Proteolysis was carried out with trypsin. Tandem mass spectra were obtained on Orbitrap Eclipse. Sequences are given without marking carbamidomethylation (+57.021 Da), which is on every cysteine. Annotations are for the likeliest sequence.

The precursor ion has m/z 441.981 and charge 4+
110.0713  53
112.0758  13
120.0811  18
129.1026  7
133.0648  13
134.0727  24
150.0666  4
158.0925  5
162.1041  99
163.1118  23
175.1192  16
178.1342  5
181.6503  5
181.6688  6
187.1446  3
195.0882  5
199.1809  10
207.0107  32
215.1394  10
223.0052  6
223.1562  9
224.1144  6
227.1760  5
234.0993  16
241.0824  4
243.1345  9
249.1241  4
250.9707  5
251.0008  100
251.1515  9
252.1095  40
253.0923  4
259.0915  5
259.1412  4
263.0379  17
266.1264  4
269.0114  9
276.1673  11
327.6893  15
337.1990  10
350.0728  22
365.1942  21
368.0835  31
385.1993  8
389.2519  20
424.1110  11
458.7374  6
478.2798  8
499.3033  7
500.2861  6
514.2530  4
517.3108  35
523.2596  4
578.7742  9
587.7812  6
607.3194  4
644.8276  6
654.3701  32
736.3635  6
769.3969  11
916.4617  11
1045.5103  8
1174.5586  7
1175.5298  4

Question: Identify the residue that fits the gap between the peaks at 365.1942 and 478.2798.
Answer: The peaks are 113.0856 apart, matching leucine or isoleucine (L/I) with residue mass 113.0841.

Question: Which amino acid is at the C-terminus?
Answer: R, arginine.

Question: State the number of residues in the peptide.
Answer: Number of residues: 15.

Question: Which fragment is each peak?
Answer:
110.0713 imm H
120.0811 imm F
158.0925 y_1-NH3
175.1192 y_1
252.1095 int GGH
259.1412 y_2-NH3
276.1673 y_2
327.6893 y_5++
337.1990 a_4
365.1942 b_4
385.1993 y_6++
389.2519 y_3
458.7374 y_7++
478.2798 b_5
499.3033 y_4-H2O
500.2861 y_4-NH3
514.2530 y_8-H2O++
517.3108 y_4
523.2596 y_8++
578.7742 y_9-H2O++
587.7812 y_9++
654.3701 y_5
769.3969 y_6
916.4617 y_7
1045.5103 y_8
1174.5586 y_9

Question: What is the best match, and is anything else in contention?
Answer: IGGHLLEEFDHQLTR
Certainty: high

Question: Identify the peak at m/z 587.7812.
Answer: m/z 587.7812 is assigned as y_9++, that is, the last 9 residues (EEFDHQLTR), charge 2+.

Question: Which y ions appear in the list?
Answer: y1, y2, y3, y4, y5, y6, y7, y8 and y9.